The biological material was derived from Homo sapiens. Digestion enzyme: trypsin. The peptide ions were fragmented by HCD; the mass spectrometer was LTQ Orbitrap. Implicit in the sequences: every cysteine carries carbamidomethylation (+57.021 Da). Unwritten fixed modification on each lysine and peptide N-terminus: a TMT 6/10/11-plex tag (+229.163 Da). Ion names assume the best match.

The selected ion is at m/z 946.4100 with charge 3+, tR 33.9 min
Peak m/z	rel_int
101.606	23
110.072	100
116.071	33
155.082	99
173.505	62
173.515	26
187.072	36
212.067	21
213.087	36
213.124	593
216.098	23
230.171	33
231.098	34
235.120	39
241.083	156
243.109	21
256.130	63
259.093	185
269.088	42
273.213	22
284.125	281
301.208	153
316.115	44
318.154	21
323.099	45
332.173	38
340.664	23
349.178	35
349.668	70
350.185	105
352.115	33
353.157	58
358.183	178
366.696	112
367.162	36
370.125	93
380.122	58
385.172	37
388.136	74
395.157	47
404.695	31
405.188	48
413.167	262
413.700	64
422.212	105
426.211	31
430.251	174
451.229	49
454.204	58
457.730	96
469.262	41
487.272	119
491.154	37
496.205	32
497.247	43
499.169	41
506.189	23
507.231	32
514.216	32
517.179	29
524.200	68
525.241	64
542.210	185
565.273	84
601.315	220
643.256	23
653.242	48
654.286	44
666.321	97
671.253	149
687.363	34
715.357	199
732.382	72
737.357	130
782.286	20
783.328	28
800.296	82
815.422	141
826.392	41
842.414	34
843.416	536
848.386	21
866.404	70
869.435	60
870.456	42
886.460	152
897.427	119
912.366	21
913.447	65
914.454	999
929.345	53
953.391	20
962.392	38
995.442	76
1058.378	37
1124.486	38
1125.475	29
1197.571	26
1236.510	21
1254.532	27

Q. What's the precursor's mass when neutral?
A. The expression (m/z − 1.00728) × 3 evaluates to 2836.208 Da.

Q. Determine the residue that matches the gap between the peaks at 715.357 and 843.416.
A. The spacing of 128.059 matches glutamine (Q), whose residue mass is 128.059.

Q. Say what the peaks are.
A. [(110.07, "Imm-H"), (116.07, "y1"), (155.08, "PG internal"), (187.07, "EG internal"), (213.12, "y2"), (216.10, "TN internal"), (230.17, "cleaved tag"), (231.10, "EE-CO internal"), (235.12, "HP internal"), (241.08, "EE-H2O internal"), (243.11, "NQ internal"), (259.09, "EE internal"), (273.21, "a1"), (284.13, "PGE internal"), (301.21, "b1"), (316.12, "GEE internal"), (332.17, "y3-H2O"), (350.19, "y3"), (353.16, "NTH internal"), (370.13, "EEE-H2O internal"), (388.14, "EEE internal"), (413.17, "PGEE internal"), (430.25, "b2"), (451.23, "y4"), (454.20, "TNTH internal"), (469.26, "b3-H2O"), (487.27, "b3"), (517.18, "EEEE internal"), (542.21, "PGEEE internal"), (565.27, "y5"), (601.32, "b4"), (666.32, "y6"), (671.25, "PGEEEE internal"), (687.36, "a5"), (715.36, "b5"), (737.36, "y7"), (815.42, "a6"), (826.39, "b6-NH3"), (843.42, "b6"), (848.39, "y8-H2O"), (866.40, "y8"), (886.46, "a7"), (897.43, "b7-NH3"), (914.45, "b7"), (953.39, "y17-H2O 2+"), (962.39, "y17 2+"), (995.44, "y9"), (1124.49, "y10"), (1197.57, "b10"), (1236.51, "y11-NH3")]

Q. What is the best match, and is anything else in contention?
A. AEGNNQAPGEEEEEEEEATNTHPP
Est. probability: 99%
Alternatives: none in contention